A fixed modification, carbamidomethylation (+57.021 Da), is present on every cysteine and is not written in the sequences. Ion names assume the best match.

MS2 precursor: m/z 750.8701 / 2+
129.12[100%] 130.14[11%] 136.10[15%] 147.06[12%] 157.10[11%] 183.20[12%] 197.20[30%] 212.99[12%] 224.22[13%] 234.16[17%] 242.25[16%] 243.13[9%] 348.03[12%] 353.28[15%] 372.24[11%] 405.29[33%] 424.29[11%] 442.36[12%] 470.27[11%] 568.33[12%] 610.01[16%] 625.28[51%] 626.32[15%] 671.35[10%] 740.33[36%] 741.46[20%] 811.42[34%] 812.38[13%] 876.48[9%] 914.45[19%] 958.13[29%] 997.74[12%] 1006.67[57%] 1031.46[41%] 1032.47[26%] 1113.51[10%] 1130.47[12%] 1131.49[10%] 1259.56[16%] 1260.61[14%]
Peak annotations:
129.12: y1-18
625.28: y6
1031.46: y10
740.33: y7
811.42: y8
405.29: y4
1032.47: y10 M+1
741.46: y7 M+1
234.16: y2
1259.56: y12
242.25: b2
626.32: y6 M+1
136.10: immonium Y
353.28: b3-18
1260.61: y12 M+1
224.22: b2-18
812.38: y8 M+1
442.36: a4
147.06: y1
568.33: y5
1130.47: y11
470.27: b4
1113.51: y11-17
1131.49: y11 M+1
876.48: b8
Rank 1: KIEVGYAN[Deamidated]GYGNSK [confident, 99%]
Modifications: deamidation on N8 | Monoisotopic mass: 1499.7256 Da | Precursor mass error: +0.0 ppm | Cleavages seen: 10 of 13 | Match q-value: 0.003 | From protein: Linear gramicidin synthetase subunit D (mps2, Q3L891) | Protein positions: 2318-2331 | Protein's organism: Mycolicibacterium smegmatis | Precursor neutral mass: 1499.726 Da | Residues the ladder does not order: K1-I2, G5-Y6, G11-N12

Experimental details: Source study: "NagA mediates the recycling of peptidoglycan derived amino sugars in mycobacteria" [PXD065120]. Sample organism: Mycolicibacterium smegmatis. Conditions of this sample: material: whole cells; medium: Middlebrook 7H9; time: mid-exponential phase (OD600 0.8); genotype: nagA deletion mutant. The proteins underwent trypsin digestion. Spectra from Orbitrap Fusion. MS2 resolution: low (0.5 m/z tolerance).